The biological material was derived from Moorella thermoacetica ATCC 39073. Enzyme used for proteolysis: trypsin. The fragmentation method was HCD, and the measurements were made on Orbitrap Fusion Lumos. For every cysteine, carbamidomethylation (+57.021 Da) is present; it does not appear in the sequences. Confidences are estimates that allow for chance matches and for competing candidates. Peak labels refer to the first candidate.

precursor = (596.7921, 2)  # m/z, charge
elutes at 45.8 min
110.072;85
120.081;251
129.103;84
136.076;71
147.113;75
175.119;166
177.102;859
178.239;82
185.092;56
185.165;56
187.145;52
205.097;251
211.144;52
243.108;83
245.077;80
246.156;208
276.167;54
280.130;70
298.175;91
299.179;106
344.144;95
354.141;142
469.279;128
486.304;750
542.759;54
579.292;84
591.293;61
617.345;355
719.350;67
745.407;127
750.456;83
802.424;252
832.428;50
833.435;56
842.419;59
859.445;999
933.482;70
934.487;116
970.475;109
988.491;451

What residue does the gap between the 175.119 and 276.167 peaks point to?
Difference 101.048, in line with threonine (T) (residue mass 101.048).

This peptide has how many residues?
Residues: 11.

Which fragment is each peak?
| m/z | ion |
|---|---|
| 120.081 | immonium F |
| 175.119 | y1 |
| 177.102 | a2 |
| 205.097 | b2 |
| 211.144 | int(PL) |
| 243.108 | int(GGQ) |
| 276.167 | y2 |
| 469.279 | y4-NH3 |
| 486.304 | y4 |
| 617.345 | y5 |
| 745.407 | y6 |
| 802.424 | y7 |
| 842.419 | y8-NH3 |
| 859.445 | y8 |
| 970.475 | y9-H2O |
| 988.491 | y9 |

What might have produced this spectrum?
* GFEGGQMPLTR (prob. 99%)

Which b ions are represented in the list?
b2.

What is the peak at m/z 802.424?
Assignment for m/z 802.424: y7, i.e. the last 7 residues (GQMPLTR), charge 1+.